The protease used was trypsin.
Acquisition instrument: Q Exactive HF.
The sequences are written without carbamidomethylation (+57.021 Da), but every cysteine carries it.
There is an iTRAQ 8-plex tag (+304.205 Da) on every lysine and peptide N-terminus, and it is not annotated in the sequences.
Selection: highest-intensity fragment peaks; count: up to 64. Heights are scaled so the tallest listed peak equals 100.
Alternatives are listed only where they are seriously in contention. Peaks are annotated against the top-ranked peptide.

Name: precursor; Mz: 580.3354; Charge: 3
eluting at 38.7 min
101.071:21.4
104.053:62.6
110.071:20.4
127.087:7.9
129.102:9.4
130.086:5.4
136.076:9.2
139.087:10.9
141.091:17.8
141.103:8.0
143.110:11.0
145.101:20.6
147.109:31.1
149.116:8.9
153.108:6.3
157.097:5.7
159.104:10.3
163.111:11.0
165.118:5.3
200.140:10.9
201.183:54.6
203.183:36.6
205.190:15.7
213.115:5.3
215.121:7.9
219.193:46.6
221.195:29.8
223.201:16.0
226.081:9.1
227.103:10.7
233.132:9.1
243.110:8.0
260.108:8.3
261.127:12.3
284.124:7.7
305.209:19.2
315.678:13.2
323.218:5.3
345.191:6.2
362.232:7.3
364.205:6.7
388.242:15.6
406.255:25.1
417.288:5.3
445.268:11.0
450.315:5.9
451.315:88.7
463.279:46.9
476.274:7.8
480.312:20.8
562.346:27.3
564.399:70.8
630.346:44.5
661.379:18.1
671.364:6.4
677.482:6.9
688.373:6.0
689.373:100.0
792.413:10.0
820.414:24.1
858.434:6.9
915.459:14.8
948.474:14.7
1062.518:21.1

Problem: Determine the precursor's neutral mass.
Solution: By the relation M = (m/z − 1.00728) × 3, M is 1737.984 Da.

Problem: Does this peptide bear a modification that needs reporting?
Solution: The answer is no.

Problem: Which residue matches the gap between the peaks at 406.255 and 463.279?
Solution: The residue matching the gap of 57.024 is glycine (G), residue mass 57.021.

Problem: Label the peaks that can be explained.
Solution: y1 +K at 451.315; y2 +L at 564.399; y3 +I at 677.482; b1 +T at 406.255; b2 +G at 463.279; b4 +PE at 689.373; b5 +M at 820.414; b6 +Q at 948.474; b7 +N at 1062.518; y8-NH3++ at 630.346; b2-H2O at 445.268; b4-H2O at 671.364; a4 at 661.379; a5 at 792.413; PE internal at 227.103; QN internal at 243.110; GPE internal at 284.124; imm. Q at 101.071; imm. M at 104.053; cleaved tag at 305.209

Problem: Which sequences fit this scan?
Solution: TGPEMQNILK - 99%

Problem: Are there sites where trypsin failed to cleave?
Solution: Missed cleavages: none.

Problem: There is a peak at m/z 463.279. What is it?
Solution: m/z 463.279 is due to b2, that is, the first 2 residues (TG), charge 1+.